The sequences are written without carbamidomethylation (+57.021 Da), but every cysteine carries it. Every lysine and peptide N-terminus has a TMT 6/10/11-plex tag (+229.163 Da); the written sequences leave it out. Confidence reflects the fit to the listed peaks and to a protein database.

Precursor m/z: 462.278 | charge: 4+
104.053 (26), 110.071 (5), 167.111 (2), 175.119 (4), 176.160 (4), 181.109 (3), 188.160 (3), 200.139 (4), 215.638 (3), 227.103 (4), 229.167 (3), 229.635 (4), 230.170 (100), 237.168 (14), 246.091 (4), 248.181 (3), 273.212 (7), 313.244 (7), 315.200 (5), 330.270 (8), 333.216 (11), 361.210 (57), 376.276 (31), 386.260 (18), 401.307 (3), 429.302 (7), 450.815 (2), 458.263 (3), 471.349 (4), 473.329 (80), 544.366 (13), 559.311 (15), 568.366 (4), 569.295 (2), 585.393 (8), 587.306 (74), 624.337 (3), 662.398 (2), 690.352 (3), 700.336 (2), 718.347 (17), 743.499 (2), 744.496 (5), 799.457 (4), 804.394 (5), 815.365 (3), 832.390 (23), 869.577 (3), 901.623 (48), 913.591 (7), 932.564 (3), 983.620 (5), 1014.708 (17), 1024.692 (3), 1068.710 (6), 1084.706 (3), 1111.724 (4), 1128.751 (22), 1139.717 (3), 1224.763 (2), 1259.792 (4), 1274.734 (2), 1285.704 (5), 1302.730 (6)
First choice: MPEMNIKAPK
How sure: 99%
Modifications: only the fixed ones
Molecular formula: C74[13C]12H147N16[15N]3O20S2
Intensity explained: 81%
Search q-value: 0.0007
Source protein: Neuroblast differentiation-associated protein AHNAK (AHNAK, Q09666)
Taxon: Homo sapiens
Measured neutral mass: 1845.083 Da
What each peak is: 104.053 [M immonium], 227.103 [int. PE], 230.170 [intact tag], 237.168 [y2 2+], 246.091 [int. MN], 333.216 [a1], 361.210 [b1], 376.276 [y1], 401.307 [int. KA-CO], 429.302 [int. KA], 458.263 [b2], 471.349 [int. IK], 473.329 [y2], 544.366 [y3], 559.311 [a3], 569.295 [b3-H2O], 585.393 [int. NIK], 587.306 [b3], 690.352 [a4], 700.336 [b4-H2O], 718.347 [b4], 804.394 [a5], 815.365 [b5-NH3], 832.390 [b5], 901.623 [y4], 1014.708 [y5], 1111.724 [y6-NH3], 1128.751 [y6], 1259.792 [y7], 1274.734 [a7], 1285.704 [b7-NH3], 1302.730 [b7]

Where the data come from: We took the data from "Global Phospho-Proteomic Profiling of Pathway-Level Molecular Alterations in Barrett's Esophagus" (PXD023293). In terms of species, the sample is from Homo sapiens. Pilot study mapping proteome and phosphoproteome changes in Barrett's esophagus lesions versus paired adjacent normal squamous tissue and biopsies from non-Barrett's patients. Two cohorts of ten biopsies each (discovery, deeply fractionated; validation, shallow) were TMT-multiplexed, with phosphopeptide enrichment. The sample: material: esophageal biopsy; multiplexed: Barrett's esophagus, paired adjacent normal and non-Barrett's control biopsies. Digestion protease: trypsin. The spectra were recorded on Q Exactive HF-X. Charge deconvolution was applied to those fragments whose charge was readable.